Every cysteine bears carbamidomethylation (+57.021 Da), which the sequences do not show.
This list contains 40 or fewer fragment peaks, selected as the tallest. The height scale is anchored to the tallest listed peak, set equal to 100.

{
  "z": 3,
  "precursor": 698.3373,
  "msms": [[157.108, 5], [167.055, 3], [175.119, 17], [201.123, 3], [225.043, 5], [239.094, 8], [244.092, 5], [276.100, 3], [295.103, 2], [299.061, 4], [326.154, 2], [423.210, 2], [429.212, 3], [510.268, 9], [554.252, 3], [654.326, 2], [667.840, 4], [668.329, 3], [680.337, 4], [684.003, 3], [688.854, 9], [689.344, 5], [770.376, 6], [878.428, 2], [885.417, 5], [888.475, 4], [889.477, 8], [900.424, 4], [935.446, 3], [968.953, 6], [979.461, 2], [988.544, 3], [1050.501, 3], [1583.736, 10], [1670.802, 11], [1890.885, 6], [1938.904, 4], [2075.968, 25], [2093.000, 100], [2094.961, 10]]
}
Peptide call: RHEMPPHIYAITDTAYR, carrying a sodium ion in place of a proton (+21.982 Da) at an undetermined site (90%)
Source protein: Myosin-9 (Myh9, Q62812) | Protein's organism: Rattus norvegicus
Interpreted peaks: 175.119: y1, 510.268: y4, 770.376: y13^2, 1670.802: y14, 900.424: y15^2, 968.953: y16^2, 423.210: b3, 554.252: b4, 326.154: b5^2, 885.417: b7, 1583.736: b13, 878.428: b15^2, 157.108: y1-H2O, 2093.000: precursor

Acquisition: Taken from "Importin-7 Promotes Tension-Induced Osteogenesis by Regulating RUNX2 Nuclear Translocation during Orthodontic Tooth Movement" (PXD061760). The origin of the sample is Rattus norvegicus. The sample: material: bone marrow mesenchymal stem cells (lysate); pull-down: anti-IPO7 antibody; extract: immunoprecipitate. Peptides were generated by digestion with trypsin. The spectra were recorded on Q Exactive. Fragment peaks have been charge-reduced to 1+ wherever their charge could be determined.